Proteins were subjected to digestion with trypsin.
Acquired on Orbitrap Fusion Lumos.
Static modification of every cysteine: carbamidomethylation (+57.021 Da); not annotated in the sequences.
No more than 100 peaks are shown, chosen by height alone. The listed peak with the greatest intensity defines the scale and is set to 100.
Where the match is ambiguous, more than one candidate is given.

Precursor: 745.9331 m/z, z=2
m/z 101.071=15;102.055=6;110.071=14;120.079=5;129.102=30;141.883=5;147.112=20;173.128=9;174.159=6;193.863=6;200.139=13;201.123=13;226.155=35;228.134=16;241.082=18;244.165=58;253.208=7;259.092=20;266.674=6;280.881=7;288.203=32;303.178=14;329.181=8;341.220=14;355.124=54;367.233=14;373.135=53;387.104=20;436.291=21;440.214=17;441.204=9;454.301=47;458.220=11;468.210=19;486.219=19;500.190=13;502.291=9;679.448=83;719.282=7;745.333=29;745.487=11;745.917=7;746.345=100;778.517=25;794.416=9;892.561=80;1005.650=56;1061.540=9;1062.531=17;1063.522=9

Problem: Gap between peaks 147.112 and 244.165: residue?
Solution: Spacing 97.053 -> proline (P), residue mass 97.053.

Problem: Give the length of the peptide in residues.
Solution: 13 residues in total.

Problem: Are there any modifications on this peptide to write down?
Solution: No modifications to list.

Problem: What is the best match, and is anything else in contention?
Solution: EENLLNVPKPLPK 99%

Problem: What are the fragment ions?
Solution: 102.055 (a1), 129.102 (y1-H2O), 147.112 (y1), 200.139 (internal-NL-CO), 226.155 (y2-H2O), 228.134 (internal-NL), 241.082 (b2-H2O), 244.165 (y2), 259.092 (b2), 341.220 (internal-NLL), 355.124 (b3-H2O), 373.135 (b3), 436.291 (y4-H2O), 454.301 (y4), 458.220 (a4), 468.210 (b4-H2O), 486.219 (b4), 679.448 (y6), 778.517 (y7), 892.561 (y8), 1005.650 (y9)

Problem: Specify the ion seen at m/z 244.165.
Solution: The peak at m/z 244.165 is y2: the last 2 residues (PK), charge 1+.

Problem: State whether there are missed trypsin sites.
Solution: No missed sites.

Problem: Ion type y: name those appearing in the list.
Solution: y1, y2, y4, y6, y7, y8 and y9.

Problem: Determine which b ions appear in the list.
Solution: b2, b3 and b4.